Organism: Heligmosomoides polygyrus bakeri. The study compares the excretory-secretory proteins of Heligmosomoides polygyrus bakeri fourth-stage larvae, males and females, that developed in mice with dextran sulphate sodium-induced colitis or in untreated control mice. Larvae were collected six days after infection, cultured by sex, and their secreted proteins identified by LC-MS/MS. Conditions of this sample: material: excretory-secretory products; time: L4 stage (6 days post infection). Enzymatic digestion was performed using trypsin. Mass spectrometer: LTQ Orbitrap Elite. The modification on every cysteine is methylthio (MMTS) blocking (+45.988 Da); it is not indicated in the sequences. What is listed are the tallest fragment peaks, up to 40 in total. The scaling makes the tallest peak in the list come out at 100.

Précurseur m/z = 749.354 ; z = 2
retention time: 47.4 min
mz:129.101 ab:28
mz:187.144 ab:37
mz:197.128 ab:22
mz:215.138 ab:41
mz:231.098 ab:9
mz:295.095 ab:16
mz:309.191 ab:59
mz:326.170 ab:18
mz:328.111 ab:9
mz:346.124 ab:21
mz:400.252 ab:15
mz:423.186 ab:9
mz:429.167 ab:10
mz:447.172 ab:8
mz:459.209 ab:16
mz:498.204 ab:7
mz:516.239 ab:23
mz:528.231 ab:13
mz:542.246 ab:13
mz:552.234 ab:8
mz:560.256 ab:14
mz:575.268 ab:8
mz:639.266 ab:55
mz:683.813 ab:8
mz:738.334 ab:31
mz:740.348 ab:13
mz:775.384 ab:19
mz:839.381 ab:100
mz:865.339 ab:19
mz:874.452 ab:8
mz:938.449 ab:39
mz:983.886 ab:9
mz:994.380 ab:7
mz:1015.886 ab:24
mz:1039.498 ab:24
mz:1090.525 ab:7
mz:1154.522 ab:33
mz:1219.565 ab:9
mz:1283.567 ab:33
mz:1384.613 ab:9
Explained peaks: 129.101 y(1)-18 | 187.144 a(2) | 197.128 b(2)-18 | 215.138 b(2) | 231.098 int TE | 326.170 b(3)-18 | 328.111 int TED-18 | 346.124 int TED | 423.186 y(3) | 447.172 int TEDT | 459.209 b(4) | 542.246 b(5)-18 | 552.234 y(4) | 560.256 b(5) | 575.268 y(5)-64 | 639.266 y(5) | 738.334 y(6) | 740.348 p-18^2+ | 775.384 y(7)-64 | 839.381 y(7) | 874.452 y(8)-64 | 938.449 y(8) | 1039.498 y(9) | 1090.525 y(10)-64 | 1154.522 y(10) | 1219.565 y(11)-64 | 1283.567 y(11) | 1384.613 y(12)
ID: LTEDTVTVSEM(ox)EK (99%)
Mods: oxidation on M11
Theoretical neutral mass: 1496.6916 Da
Intensity explained: 75%
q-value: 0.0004
Neutral mass: 1496.693 Da
Order not shown by the fragments: M11-K13